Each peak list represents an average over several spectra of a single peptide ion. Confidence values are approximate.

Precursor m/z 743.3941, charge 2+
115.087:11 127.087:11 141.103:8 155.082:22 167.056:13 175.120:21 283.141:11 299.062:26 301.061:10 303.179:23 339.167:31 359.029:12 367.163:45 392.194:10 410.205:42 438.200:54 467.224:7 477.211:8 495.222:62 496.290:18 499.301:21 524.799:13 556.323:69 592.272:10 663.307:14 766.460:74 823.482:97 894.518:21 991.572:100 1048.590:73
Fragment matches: y11 (991.572), y9 (823.482), y8 (766.460), y12 (1048.590), y6 (556.323), b6 (495.222), b5 (438.200), b4 (367.163), a5 (410.205), a4 (339.167), y3 (303.179), GP internal (155.082), y10 (894.518), y5 (499.301), y1 (175.120), y11²⁺ (496.290), b8 (663.307), y12²⁺ (524.799), GP-CO internal (127.087), GPAG internal (283.141), b7 (592.272), b6-H2O (477.211), a6 (467.224)
Candidates:
* E[Glu->pyro-Glu]TGPAGPAGPIGPVGAR: very high, 99%
Modifications: cyclisation to pyroglutamate on E1
Share of listed intensity explained: 90%
Order taken from the database: E1-P4, P10-I11, P13-V14, G15-A16

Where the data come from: This one is from Escherichia coli. Spectra were acquired by HCD fragmentation.